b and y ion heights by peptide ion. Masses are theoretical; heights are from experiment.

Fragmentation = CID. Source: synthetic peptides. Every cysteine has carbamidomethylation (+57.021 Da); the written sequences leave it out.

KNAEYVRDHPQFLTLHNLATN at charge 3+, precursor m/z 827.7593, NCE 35
810.910|100 = y(14)++
975.503|87 = b(16)++
1089.066|81 = b(18)++
906.973|77 = b(15)++
1124.585|74 = b(19)++
1177.088|61 = y(20)++
1113.544|58 = b(9)+
1032.524|55 = b(17)++
976.485|48 = b(8)+
799.907|35 = b(13)++
557.275|32 = b(9)++
669.331|29 = y(6)+
1175.109|26 = b(20)++
684.867|23 = y(12)++
753.397|23 = y(13)++
743.365|19 = b(12)++
850.431|19 = b(14)++
705.357|16 = b(6)+
883.463|16 = y(8)+
938.495|16 = y(16)++
1120.066|16 = y(19)++
488.746|13 = b(8)++
782.416|13 = y(7)+
1020.026|13 = y(17)++
1084.548|13 = y(18)++
861.458|10 = b(7)+
888.961|10 = y(15)++
996.547|10 = y(9)+
1143.616|10 = y(10)+
442.235|6 = y(8)++
532.273|6 = y(5)+
606.288|6 = b(5)+
636.341|6 = y(11)++
1368.727|6 = y(12)+
418.230|3 = y(4)+
443.225|3 = b(4)+

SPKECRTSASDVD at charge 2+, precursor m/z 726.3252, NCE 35
610.272|100 = b(11)++
634.283|89 = y(11)++
659.806|86 = b(12)++
694.289|17 = y(7)+
1139.463|13 = y(10)+
1017.478|10 = b(9)+
1010.421|9 = y(9)+
682.809|5 = y(12)++
442.230|4 = b(4)+
509.243|4 = b(9)++
593.241|4 = y(6)+
850.390|4 = y(8)+
859.409|3 = b(7)+
570.235|2 = y(10)++
758.361|2 = b(6)+
1219.537|2 = b(11)+
379.684|1 = b(6)++
506.209|1 = y(5)+
552.759|1 = b(10)++

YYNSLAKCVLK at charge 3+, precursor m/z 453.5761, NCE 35
598.329|100 = y(10)++
516.797|99 = y(9)++
327.134|10 = b(2)+
359.265|4 = y(3)+
519.296|3 = y(4)+
147.113|2 = y(1)+
416.260|2 = y(7)++
718.428|2 = y(6)+
324.199|1 = y(5)++
459.776|1 = y(8)++
528.209|1 = b(4)+
647.391|1 = y(5)+

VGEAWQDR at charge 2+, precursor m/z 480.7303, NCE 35
604.284|100 = y(4)+
675.321|79 = y(5)+
418.204|54 = y(3)+
861.385|38 = y(7)+
357.177|34 = b(4)+
804.363|29 = y(6)+
290.146|26 = y(2)+
286.140|23 = b(3)+
543.256|22 = b(5)+
157.097|16 = b(2)+
402.685|14 = y(6)++
431.196|13 = y(7)++
175.119|10 = y(1)+
671.315|10 = b(6)+
786.342|10 = b(7)+
302.646|6 = y(4)++
338.164|3 = y(5)++

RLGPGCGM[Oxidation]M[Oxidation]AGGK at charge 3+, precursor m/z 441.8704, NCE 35
683.285|100 = y(7)+
422.162|77 = y(8)++
321.163|74 = b(6)++
342.146|72 = y(7)++
423.191|69 = b(8)++
481.288|59 = b(5)+
479.228|38 = y(5)+
349.674|36 = b(7)++
532.228|36 = b(10)++
641.319|36 = b(6)+
496.709|33 = b(9)++
261.156|31 = y(3)+
560.738|31 = b(11)++
327.214|28 = b(3)+
270.192|26 = b(2)+
332.193|26 = y(4)+
626.264|26 = y(6)+
589.249|21 = b(12)++
241.148|18 = b(5)++
313.635|18 = y(6)++
499.199|18 = y(10)++
204.134|13 = y(2)+
424.267|13 = b(4)+
527.709|13 = y(11)++
698.340|10 = b(7)+
212.637|5 = b(4)++
900.337|5 = y(9)+
240.118|3 = y(5)++
843.316|3 = y(8)+

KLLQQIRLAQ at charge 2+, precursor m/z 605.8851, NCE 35
532.851|100 = b(9)++
969.584|59 = y(8)+
856.500|48 = y(7)+
728.441|39 = y(6)+
1082.668|36 = y(9)+
487.299|34 = y(4)+
440.790|30 = b(7)++
600.383|30 = y(5)+
541.838|27 = y(9)++
1064.694|25 = b(9)+
497.332|23 = b(8)++
724.472|18 = b(6)+
880.573|18 = b(7)+
242.186|16 = b(2)+
355.270|14 = b(3)+
483.329|14 = b(4)+
364.724|11 = y(6)++
485.296|9 = y(8)++
331.198|7 = y(3)+
428.754|5 = y(7)++
611.388|5 = b(5)+
993.657|5 = b(8)+
218.114|2 = y(2)+
362.739|2 = b(6)++

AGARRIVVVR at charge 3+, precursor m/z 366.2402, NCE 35
461.801|100 = b(9)++
256.656|87 = b(5)++
373.256|77 = y(3)+
412.267|58 = b(8)++
472.324|53 = y(4)+
356.204|45 = b(4)+
585.408|44 = y(5)+
175.119|35 = y(1)+
274.187|24 = y(2)+
129.066|15 = b(2)+
313.198|15 = b(6)++
449.309|15 = y(7)++
513.338|15 = y(9)++
371.258|6 = y(6)++
512.305|6 = b(5)+
187.132|3 = y(3)++
200.103|3 = b(3)+
236.666|3 = y(4)++
293.208|3 = y(5)++
484.827|3 = y(8)++

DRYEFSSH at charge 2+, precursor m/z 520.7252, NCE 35
463.212|100 = y(7)++
885.374|61 = b(7)+
156.077|20 = y(1)+
798.342|19 = b(6)+
477.209|15 = y(4)+
711.310|15 = b(5)+
243.109|13 = y(2)+
564.241|12 = b(4)+
769.315|8 = y(6)+
330.141|7 = y(3)+
443.190|5 = b(7)++
272.135|2 = b(2)+
282.624|2 = b(4)++
399.674|2 = b(6)++
606.252|2 = y(5)+
435.199|1 = b(3)+

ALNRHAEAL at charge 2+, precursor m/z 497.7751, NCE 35
432.228|100 = b(8)++
396.709|72 = b(7)++
663.369|13 = b(6)+
332.182|12 = y(3)+
592.331|11 = b(5)+
792.411|6 = b(7)+
810.422|6 = y(7)+
405.714|5 = y(7)++
455.272|5 = b(4)+
203.139|4 = y(2)+
462.257|4 = y(8)++
296.669|3 = b(5)++
540.278|3 = y(5)+
403.219|2 = y(4)+
185.128|1 = b(2)+
696.379|1 = y(6)+
863.448|1 = b(8)+

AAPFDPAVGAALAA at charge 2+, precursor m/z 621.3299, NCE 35
740.430|100 = y(9)+
769.388|73 = b(8)+
502.230|54 = b(5)+
473.272|53 = y(6)+
855.457|40 = y(10)+
1081.568|29 = b(12)+
387.203|13 = b(4)+
599.282|13 = b(6)+
897.446|12 = b(10)+
572.340|9 = y(7)+
670.320|8 = b(7)+
345.213|5 = y(4)+
826.409|3 = b(9)+
643.377|1 = y(8)+